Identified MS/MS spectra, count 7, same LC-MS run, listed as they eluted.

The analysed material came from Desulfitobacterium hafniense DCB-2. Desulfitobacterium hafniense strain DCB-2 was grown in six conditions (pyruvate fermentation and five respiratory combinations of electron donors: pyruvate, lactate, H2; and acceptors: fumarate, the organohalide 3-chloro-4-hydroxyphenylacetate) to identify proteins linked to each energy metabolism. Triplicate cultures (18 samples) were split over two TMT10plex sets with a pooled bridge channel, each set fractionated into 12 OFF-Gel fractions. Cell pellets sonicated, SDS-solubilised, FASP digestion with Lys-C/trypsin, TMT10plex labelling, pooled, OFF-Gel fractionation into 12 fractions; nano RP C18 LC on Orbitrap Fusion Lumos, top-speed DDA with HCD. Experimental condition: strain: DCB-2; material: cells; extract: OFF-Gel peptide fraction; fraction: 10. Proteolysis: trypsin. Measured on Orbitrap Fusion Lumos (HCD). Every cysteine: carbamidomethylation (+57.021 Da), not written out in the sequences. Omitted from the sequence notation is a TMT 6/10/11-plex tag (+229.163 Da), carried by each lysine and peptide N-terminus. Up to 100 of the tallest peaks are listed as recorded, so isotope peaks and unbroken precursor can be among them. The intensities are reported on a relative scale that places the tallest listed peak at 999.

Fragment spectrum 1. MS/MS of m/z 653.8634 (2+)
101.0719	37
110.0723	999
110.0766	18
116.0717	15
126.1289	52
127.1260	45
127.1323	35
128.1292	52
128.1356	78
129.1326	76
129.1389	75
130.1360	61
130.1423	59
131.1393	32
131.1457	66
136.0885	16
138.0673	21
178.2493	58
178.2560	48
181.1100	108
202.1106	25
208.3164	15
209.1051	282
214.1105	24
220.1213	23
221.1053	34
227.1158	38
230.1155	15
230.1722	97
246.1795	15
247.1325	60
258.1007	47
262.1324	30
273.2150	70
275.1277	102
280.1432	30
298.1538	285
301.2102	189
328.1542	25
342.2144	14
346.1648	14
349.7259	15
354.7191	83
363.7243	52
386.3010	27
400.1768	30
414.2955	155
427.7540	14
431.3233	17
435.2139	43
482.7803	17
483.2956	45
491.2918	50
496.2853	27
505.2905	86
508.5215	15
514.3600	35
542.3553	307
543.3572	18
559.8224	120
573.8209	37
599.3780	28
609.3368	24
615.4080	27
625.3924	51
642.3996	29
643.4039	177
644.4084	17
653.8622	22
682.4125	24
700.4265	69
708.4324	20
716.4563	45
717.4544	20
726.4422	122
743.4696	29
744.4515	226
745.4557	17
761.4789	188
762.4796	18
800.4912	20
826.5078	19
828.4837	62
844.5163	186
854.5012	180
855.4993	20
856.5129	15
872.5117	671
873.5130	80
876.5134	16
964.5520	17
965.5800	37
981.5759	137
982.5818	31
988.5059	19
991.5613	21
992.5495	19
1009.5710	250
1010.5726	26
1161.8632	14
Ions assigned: 110.0723 imm. H; 872.5117 b6; 542.3553 b3; 298.1538 y3; 209.1051 internal HA; 1009.5710 b7; 744.4515 b5; 301.2102 b1; 844.5163 a6; 854.5012 b6-18; 643.4039 b4; 414.2955 b2; 981.5759 a7; 726.4422 b5-18; 181.1100 internal HA-28; 275.1277 internal HH; 230.1722 cleaved tag; 505.2905 b7^2+; 873.5130 b6 isotope; 128.1356 tag reporter; 129.1326 tag reporter; 129.1389 tag reporter; 273.2150 a1; 131.1457 tag reporter; 130.1360 tag reporter; 247.1325 internal HH-28; 130.1423 tag reporter; 128.1292 tag reporter; 126.1289 tag reporter; 625.3924 b4-18; 716.4563 a5; 127.1260 tag reporter; 435.2139 y4; 573.8209 b8^2+; 101.0719 imm. Q; 514.3600 a3; 127.1323 tag reporter; 131.1393 tag reporter; 982.5818 a7 isotope; 280.1432 y3-18; 386.3010 a2; 496.2853 b7-18^2+; 615.4080 a4; 1010.5726 b7 isotope; 609.3368 b9^2+; 653.8622 p^2+; 991.5613 b7-18; 717.4544 a5 isotope; 855.4993 b6-18 isotope; 992.5495 b7-17; 988.5059 y9-18; 543.3572 b3 isotope; 745.4557 b5 isotope; 644.4084 b4 isotope; 230.1155 internal QT; 346.1648 internal HHA
Top hit: ALQTTQHHAA
Confidence in the match: high
Elemental formula: C53[13C]4H92N17[15N]O17 | Observed mass: 1305.712 Da

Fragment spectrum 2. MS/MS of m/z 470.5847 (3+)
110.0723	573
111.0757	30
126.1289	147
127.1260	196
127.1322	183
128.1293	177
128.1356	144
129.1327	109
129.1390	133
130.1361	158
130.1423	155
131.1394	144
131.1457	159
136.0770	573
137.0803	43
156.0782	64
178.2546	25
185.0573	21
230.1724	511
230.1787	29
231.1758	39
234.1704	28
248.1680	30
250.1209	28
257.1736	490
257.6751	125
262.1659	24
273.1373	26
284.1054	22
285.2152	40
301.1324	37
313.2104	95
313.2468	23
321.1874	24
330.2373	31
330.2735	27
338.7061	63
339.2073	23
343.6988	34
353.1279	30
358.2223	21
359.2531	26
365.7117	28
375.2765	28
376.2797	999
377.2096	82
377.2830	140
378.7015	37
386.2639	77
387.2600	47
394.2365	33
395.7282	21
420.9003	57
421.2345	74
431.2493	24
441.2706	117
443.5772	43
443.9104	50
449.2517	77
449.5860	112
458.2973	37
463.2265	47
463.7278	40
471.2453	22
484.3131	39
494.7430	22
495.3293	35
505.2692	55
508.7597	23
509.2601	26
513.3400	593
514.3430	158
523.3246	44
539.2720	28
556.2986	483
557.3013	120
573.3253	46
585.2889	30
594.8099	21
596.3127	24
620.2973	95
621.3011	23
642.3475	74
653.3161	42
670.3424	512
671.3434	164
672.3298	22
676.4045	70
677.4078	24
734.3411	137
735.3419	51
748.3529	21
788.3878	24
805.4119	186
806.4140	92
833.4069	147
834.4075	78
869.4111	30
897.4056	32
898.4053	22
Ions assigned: 376.2797 y1; 513.3400 y2; 110.0723 imm. H; 136.0770 imm. Y; 670.3424 b4-64; 230.1724 cleaved tag; 257.1736 y2^2+; 556.2986 b3-64; 127.1260 tag reporter; 127.1322 tag reporter; 128.1293 tag reporter; 671.3434 b4-64 isotope; 131.1457 tag reporter; 130.1361 tag reporter; 514.3430 y2 isotope; 130.1423 tag reporter; 126.1289 tag reporter; 833.4069 b5-64; 128.1356 tag reporter; 131.1394 tag reporter; 377.2830 y1 isotope; 734.3411 b4; 129.1390 tag reporter; 257.6751 y2^2+ isotope; 557.3013 b3-64 isotope; 441.2706 b2-64; 449.5860 p-64^3+ isotope; 129.1327 tag reporter; 620.2973 b3; 377.2096 b1; 834.4075 b5-64 isotope; 449.2517 p-64^3+; 676.4045 y3; 338.7061 y3^2+; 505.2692 b2; 735.3419 b4 isotope; 137.0803 imm. Y isotope; 231.1758 cleaved tag isotope; 301.1324 internal YH; 495.3293 y2-18; 897.4056 b5; 869.4111 a5; 111.0757 imm. H isotope; 273.1373 internal YH-28; 509.2601 y6-17^2+ isotope; 359.2531 y1-17; 677.4078 y3 isotope; 339.2073 y3^2+ isotope; 621.3011 b3 isotope; 508.7597 y6-17^2+; 898.4053 b5 isotope; 395.7282 y4^2+
Top hit: M(+15.99)QDNYHK
Confidence in the match: high
Elemental formula: C55[13C]8H98N14[15N]2O18S | Observed mass: 1408.732 Da

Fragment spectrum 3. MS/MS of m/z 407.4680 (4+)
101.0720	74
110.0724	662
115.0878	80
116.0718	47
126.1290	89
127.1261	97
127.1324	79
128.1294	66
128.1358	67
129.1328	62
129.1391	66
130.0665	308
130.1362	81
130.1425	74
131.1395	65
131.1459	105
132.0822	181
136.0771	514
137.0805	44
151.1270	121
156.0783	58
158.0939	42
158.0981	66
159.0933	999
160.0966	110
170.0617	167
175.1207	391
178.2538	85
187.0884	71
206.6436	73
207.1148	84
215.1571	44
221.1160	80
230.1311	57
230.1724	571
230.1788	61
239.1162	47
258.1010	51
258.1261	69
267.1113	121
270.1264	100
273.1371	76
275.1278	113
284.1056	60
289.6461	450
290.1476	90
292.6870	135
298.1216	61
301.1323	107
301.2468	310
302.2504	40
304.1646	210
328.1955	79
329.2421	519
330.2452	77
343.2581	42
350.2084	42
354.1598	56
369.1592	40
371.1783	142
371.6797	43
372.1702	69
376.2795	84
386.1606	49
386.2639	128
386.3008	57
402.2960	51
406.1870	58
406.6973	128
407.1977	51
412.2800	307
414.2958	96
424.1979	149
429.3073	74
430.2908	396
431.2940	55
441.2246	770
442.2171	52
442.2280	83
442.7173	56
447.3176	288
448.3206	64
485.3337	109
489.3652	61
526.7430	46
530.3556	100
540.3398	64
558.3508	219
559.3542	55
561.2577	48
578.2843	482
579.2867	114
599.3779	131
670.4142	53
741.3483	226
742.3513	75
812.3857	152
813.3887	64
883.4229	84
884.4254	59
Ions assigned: 159.0933 imm. W; 441.2246 y3; 110.0724 imm. H; 230.1724 cleaved tag; 329.2421 b1; 136.0771 imm. Y; 578.2843 y4; 289.6461 y4^2+; 430.2908 b2; 175.1207 y1; 301.2468 a1; 412.2800 b2-18; 741.3483 y5; 558.3508 b3; 304.1646 y2; 812.3857 y6; 424.1979 y3-17; 371.1783 y5^2+; 267.1113 internal HE; 579.2867 y4 isotope; 275.1278 internal HH; 160.0966 imm. W isotope; 301.1323 internal YH; 131.1459 tag reporter; 530.3556 a3; 127.1261 tag reporter; 290.1476 y4^2+ isotope; 126.1290 tag reporter; 883.4229 y7; 442.2280 y3 isotope; 130.1362 tag reporter; 221.1160 y3^2+; 127.1324 tag reporter; 330.2452 b1 isotope; 273.1371 internal YH-28; 742.3513 y5 isotope; 130.1425 tag reporter; 101.0720 imm. Q; 258.1261 internal WA; 372.1702 internal AYH; 128.1358 tag reporter; 128.1294 tag reporter; 129.1391 tag reporter; 131.1395 tag reporter; 813.3887 y6 isotope; 540.3398 b3-18; 129.1328 tag reporter; 884.4254 y7 isotope; 230.1311 internal WA-28; 442.7173 y7^2+ isotope; 559.3542 b3 isotope; 431.2940 b2 isotope; 442.2171 y7^2+; 402.2960 a2; 561.2577 y4-17; 239.1162 internal HE-28; 526.7430 y8-17^2+; 137.0805 imm. Y isotope; 371.6797 y5^2+ isotope; 158.0939 y1-17; 302.2504 a1 isotope
Top hit: VTQWAAYHHER
Confidence in the match: high
Elemental formula: C71[13C]4H108N21[15N]O19 | Observed mass: 1625.843 Da

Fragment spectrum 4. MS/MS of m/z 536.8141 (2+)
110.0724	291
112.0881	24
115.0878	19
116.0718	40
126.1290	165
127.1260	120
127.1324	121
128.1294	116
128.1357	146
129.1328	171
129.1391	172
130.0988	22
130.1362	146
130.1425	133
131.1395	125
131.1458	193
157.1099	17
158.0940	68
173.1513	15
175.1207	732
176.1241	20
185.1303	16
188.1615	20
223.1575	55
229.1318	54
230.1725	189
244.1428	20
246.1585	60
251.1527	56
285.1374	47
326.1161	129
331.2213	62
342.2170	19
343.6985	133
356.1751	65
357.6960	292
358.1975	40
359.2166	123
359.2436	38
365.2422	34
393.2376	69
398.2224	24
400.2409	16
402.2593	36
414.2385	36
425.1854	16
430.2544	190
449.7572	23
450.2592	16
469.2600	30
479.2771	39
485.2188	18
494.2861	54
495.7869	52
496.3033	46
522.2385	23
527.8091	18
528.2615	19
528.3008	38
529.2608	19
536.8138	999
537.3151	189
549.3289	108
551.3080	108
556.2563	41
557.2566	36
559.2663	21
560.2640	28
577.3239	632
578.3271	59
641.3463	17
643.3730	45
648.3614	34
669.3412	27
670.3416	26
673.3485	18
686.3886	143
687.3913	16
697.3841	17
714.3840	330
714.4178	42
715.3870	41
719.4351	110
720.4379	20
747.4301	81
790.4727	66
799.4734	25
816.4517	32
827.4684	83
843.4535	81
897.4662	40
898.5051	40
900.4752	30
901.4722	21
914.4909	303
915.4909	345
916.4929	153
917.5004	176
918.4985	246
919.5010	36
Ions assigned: 536.8138 p^2+; 175.1207 y1; 577.3239 b3; 714.3840 b4; 357.6960 b4^2+; 110.0724 imm. H; 131.1458 tag reporter; 430.2544 b2; 537.3151 p^2+ isotope; 230.1725 cleaved tag; 129.1391 tag reporter; 129.1328 tag reporter; 126.1290 tag reporter; 130.1362 tag reporter; 128.1357 tag reporter; 686.3886 a4; 130.1425 tag reporter; 131.1395 tag reporter; 359.2166 b1; 127.1324 tag reporter; 127.1260 tag reporter; 128.1294 tag reporter; 549.3289 a3; 827.4684 b5; 158.0940 y1-17; 356.1751 internal AFH; 331.2213 a1; 246.1585 y2; 578.3271 b3 isotope; 251.1527 internal HI; 223.1575 internal HI-28; 229.1318 y2-17; 285.1374 internal FH; 496.3033 y4; 643.3730 y5; 714.4178 y6; 715.3870 b4 isotope; 358.1975 b4^2+ isotope; 898.5051 b6; 479.2771 y4-17; 359.2436 y3; 528.3008 p-17^2+; 414.2385 b5^2+; 402.2593 a2; 469.2600 internal AFHI; 799.4734 a5; 112.0881 imm. R-17; 398.2224 internal FHI; 449.7572 b6^2+; 176.1241 y1 isotope; 342.2170 y3-17; 527.8091 p-18^2+; 157.1099 y1-18; 697.3841 y6-17; 450.2592 b6^2+ isotope; 687.3913 a4 isotope; 185.1303 internal IA
Top hit: EAFHIAR
Confidence in the match: high
Elemental formula: C46[13C]4H78N13[15N]O12 | Observed mass: 1071.614 Da

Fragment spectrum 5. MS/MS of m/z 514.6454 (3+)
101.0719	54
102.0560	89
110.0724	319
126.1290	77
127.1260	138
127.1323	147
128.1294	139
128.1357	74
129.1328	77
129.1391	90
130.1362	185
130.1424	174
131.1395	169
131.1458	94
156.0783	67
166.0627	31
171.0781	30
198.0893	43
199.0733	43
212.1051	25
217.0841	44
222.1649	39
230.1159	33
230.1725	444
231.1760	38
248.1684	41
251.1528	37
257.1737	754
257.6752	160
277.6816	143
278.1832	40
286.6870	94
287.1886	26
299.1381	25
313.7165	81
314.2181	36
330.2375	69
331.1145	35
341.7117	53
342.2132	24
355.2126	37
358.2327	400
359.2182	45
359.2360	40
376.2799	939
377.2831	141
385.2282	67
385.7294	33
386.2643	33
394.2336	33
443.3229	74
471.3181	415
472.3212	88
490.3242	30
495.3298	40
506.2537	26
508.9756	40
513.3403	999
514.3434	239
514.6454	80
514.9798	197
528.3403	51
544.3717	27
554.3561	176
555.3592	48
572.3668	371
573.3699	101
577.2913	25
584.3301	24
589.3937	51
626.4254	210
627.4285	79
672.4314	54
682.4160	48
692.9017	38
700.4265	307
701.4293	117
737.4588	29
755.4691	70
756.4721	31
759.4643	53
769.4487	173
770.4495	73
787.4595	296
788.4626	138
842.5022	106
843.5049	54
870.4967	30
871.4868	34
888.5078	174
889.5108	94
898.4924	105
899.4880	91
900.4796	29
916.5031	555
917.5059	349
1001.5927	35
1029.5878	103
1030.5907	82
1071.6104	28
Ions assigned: 376.2799 y1; 257.1737 y2^2+; 916.5031 b6; 230.1725 cleaved tag; 471.3181 b2; 358.2327 b1; 572.3668 b3; 917.5059 b6 isotope; 110.0724 imm. H; 700.4265 b4; 787.4595 b5; 626.4254 y3; 130.1362 tag reporter; 554.3561 b3-18; 130.1424 tag reporter; 888.5078 a6; 769.4487 b5-18; 131.1395 tag reporter; 257.6752 y2^2+ isotope; 127.1323 tag reporter; 377.2831 y1 isotope; 128.1294 tag reporter; 127.1260 tag reporter; 788.4626 b5 isotope; 701.4293 b4 isotope; 842.5022 y5; 898.4924 b6-18; 1029.5878 b7; 573.3699 b3 isotope; 889.5108 a6 isotope; 131.1458 tag reporter; 899.4880 b6-18 isotope; 129.1391 tag reporter; 102.0560 imm. E; 472.3212 b2 isotope; 1030.5907 b7 isotope; 313.7165 y3^2+; 514.6454 p^3+; 627.4285 y3 isotope; 126.1290 tag reporter; 129.1328 tag reporter; 128.1357 tag reporter; 443.3229 a2; 770.4495 b5-18 isotope; 755.4691 y4; 330.2375 a1; 672.4314 a4; 843.5049 y5 isotope; 101.0719 imm. Q; 759.4643 a5; 682.4160 b4-18; 555.3592 b3-18 isotope; 217.0841 internal SE; 199.0733 internal SE-18; 359.2360 b1 isotope; 495.3298 y2-18; 231.1760 cleaved tag isotope; 251.1528 internal IH; 314.2181 y3^2+ isotope; 1001.5927 a7; 230.1159 internal TQ; 756.4721 y4 isotope; 737.4588 y4-18; 1071.6104 y7; 544.3717 a3; 212.1051 internal TQ-18
Top hit: QITQSEIHK
Confidence in the match: high
Elemental formula: C62[13C]8H118N16[15N]2O20 | Observed mass: 1540.914 Da

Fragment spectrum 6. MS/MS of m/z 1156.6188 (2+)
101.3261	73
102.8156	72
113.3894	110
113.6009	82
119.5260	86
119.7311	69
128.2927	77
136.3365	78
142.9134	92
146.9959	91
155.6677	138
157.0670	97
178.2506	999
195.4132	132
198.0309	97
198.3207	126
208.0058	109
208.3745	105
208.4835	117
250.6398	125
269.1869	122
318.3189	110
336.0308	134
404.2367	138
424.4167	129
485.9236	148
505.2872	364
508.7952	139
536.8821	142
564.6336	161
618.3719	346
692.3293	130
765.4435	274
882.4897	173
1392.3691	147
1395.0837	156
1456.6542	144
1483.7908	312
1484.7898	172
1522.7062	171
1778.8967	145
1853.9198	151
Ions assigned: 505.2872 b3; 618.3719 b4; 1483.7908 y14-64; 765.4435 b5; 882.4897 y8; 1484.7898 y14-64 isotope; 404.2367 b2
Top hit: SSTIFPQM(+15.99)VGHTIAVHEGR
Confidence in the match: fairly high
Elemental formula: C98[13C]4H163N28[15N]O30S | Observed mass: 2311.223 Da

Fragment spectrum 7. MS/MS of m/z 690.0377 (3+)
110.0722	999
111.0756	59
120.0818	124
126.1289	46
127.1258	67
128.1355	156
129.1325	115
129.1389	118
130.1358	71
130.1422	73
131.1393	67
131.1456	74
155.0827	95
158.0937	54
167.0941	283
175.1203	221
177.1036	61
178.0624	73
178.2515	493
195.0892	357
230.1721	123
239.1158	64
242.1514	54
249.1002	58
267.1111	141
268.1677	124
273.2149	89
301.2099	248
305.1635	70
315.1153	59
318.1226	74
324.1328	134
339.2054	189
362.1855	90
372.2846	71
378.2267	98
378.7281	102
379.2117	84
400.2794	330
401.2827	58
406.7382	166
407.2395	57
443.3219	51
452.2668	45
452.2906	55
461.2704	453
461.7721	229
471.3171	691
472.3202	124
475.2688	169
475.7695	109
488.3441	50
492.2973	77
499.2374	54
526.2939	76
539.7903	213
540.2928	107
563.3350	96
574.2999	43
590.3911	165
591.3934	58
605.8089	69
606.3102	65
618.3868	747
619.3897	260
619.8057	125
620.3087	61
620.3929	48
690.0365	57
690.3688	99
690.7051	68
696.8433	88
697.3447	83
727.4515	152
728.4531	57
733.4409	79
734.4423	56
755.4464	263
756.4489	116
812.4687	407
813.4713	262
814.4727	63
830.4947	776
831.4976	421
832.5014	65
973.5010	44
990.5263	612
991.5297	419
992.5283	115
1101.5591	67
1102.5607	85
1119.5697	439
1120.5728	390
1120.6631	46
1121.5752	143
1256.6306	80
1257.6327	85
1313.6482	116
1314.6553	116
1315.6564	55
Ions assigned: 110.0722 imm. H; 830.4947 y8; 618.3868 b4; 471.3171 b3; 990.5263 y9; 1119.5697 y10; 831.4976 y8 isotope; 991.5297 y9 isotope; 812.4687 b6; 1120.5728 y10 isotope; 195.0892 internal HG; 400.2794 b2; 167.0941 internal HG-28; 755.4464 b5; 813.4713 b6 isotope; 619.3897 b4 isotope; 301.2099 b1; 175.1203 y1; 539.7903 b8^2+; 339.2054 internal PGLA; 475.2688 b7^2+; 406.7382 b6^2+; 590.3911 a4; 128.1355 tag reporter; 727.4515 a5; 1121.5752 y10 2nd isotope; 267.1111 internal HE; 324.1328 internal GHE; 619.8057 b9^2+; 120.0818 imm. F; 268.1677 internal PGL; 472.3202 b3 isotope; 230.1721 cleaved tag; 129.1389 tag reporter; 1313.6482 y12; 1314.6553 y12 isotope; 756.4489 b5 isotope; 129.1325 tag reporter; 992.5283 y9 2nd isotope; 475.7695 b7^2+ isotope; 540.2928 b8^2+ isotope; 690.3688 p^3+ isotope; 378.2267 b5^2+; 563.3350 y5; 155.0827 internal PG; 362.1855 y3-17; 273.2149 a1; 696.8433 b11^2+; 1257.6327 y11 isotope; 1102.5607 y10-18 isotope; 379.2117 y3; 697.3447 b11^2+ isotope; 1256.6306 y11; 733.4409 y7; 492.2973 y4; 131.1456 tag reporter; 130.1422 tag reporter; 372.2846 a2; 130.1358 tag reporter; 305.1635 y2-17; 690.7051 p^3+ 2nd isotope; 127.1258 tag reporter; 131.1393 tag reporter; 1101.5591 y10-18; 832.5014 y8 2nd isotope; 239.1158 internal HE-28; 814.4727 b6 2nd isotope; 620.3087 b9^2+ isotope; 111.0756 imm. H isotope; 315.1153 internal CPG; 249.1002 internal HE-18; 591.3934 a4 isotope; 401.2827 b2 isotope; 407.2395 b6^2+ isotope; 728.4531 a5 isotope; 690.0365 p^3+; 734.4423 y7 isotope; 1315.6564 y12 2nd isotope; 452.2906 internal PGLAI; 158.0937 y1-17; 242.1514 internal GLA; 443.3219 a3; 620.3929 b4 2nd isotope; 126.1289 tag reporter; 973.5010 y9-17
Top hit: AVAFHGHECPGLAIGFR
Confidence in the match: high
Elemental formula: C91[13C]4H143N26[15N]O23S | Observed mass: 2067.091 Da